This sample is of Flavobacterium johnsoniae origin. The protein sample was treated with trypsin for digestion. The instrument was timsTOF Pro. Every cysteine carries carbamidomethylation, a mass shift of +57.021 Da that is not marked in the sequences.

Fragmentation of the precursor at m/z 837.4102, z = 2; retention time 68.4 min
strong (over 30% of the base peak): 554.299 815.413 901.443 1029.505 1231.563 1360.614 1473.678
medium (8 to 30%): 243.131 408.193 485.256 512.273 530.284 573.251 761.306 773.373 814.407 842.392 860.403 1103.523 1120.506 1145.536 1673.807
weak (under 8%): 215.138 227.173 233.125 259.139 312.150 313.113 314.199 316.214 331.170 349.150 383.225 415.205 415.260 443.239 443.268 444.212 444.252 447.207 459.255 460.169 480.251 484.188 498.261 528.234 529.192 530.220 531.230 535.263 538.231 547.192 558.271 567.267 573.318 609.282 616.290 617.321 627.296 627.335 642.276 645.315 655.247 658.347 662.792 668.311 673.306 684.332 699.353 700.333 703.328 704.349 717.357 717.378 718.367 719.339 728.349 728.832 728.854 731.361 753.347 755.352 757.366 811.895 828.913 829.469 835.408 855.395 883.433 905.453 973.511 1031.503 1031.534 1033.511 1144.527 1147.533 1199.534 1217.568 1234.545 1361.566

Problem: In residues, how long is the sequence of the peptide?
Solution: Residues: 15.

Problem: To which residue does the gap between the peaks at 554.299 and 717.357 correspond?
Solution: Subtraction gives 163.058, which matches the residue mass of tyrosine (Y) (163.063).

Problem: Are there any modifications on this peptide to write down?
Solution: No modification to report.

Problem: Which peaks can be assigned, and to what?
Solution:
y(4): 554.299
y(5): 717.357
y(6): 814.407
y(7): 901.443
y(9): 1029.505
y(10): 1144.527
y(11): 1231.563
y(11) 2+: 616.290
y(12): 1360.614
y(13): 1473.678
b(5): 530.284
b(6): 645.315
b(8): 773.373
b(9): 860.403
b(11): 1120.506
b(12): 1217.568
y(5)-NH3: 700.333
y(7)-H2O: 883.433
y(13)-H2O 2+: 728.349
y(13)-NH3 2+: 728.832
b(5)-H2O: 512.273
b(6)-H2O: 627.296
b(7)-H2O: 684.332
b(8)-H2O: 755.352
b(9)-H2O: 842.392
parent: 1673.807
int PYF: 408.193
int PYPYF: 668.311
y(13)-H2O 2+ 13C: 728.854

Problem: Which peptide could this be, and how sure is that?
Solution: SLLESDGASPYPYFK
Posterior probability: 99%

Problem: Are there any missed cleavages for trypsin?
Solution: None present.